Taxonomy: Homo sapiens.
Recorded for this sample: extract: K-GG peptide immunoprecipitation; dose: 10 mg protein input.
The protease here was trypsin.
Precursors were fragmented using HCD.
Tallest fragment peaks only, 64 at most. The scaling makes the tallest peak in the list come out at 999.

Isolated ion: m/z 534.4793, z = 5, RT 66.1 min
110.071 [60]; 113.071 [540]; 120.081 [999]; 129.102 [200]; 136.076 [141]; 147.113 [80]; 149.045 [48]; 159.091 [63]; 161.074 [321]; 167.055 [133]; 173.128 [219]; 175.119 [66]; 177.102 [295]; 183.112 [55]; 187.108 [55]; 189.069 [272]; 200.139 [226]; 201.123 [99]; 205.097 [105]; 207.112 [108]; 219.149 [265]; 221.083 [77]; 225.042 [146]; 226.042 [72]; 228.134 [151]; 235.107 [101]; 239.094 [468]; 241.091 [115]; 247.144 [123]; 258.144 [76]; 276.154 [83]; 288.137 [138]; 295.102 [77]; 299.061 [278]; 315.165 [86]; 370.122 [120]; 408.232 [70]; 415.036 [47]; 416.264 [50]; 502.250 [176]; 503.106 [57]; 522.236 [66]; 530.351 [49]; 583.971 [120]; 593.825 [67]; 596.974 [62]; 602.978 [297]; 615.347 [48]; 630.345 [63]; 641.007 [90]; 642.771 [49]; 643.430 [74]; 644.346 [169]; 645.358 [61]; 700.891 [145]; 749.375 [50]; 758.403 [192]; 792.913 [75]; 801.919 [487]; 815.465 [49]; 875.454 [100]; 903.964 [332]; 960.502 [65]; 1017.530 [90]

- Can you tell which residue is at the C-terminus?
  Lysine [K].

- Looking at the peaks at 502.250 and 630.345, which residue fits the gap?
  Delta = 128.095; match: lysine (K) (residue mass 128.095).

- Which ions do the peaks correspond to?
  {"120.081": "imm F", "801.919": "y14^2+", "903.964": "y16^2+", "161.074": "a2", "602.978": "y16^3+", "177.102": "int GF-CO", "189.069": "b2", "219.149": "int VF-CO", "200.139": "int IN-CO", "173.128": "int SI-CO", "129.102": "y1-H2O", "758.403": "y13^2+", "502.250": "y4", "644.346": "y11^2+", "228.134": "int IN", "700.891": "y12^2+", "288.137": "b3", "247.144": "int VF", "583.971": "y15^3+", "207.112": "int FS-CO", "205.097": "int GF", "235.107": "int FS", "875.454": "y15^2+", "201.123": "int SI", "1017.530": "y18^2+", "315.165": "int SIN", "276.154": "y2", "147.113": "y1", "258.144": "y2-H2O", "792.913": "y14-H2O^2+", "408.232": "y7^2+", "593.825": "y10^2+", "522.236": "b5", "960.502": "y17^2+", "630.345": "y5", "183.112": "int SI-H2O", "815.465": "y7"}

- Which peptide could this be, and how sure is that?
  GMVFSINLGFSDLTNKEGKKPEEK - very strong

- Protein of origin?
  FACT complex subunit SPT16 (SUPT16H, Q9Y5B9), residues 374 to 397.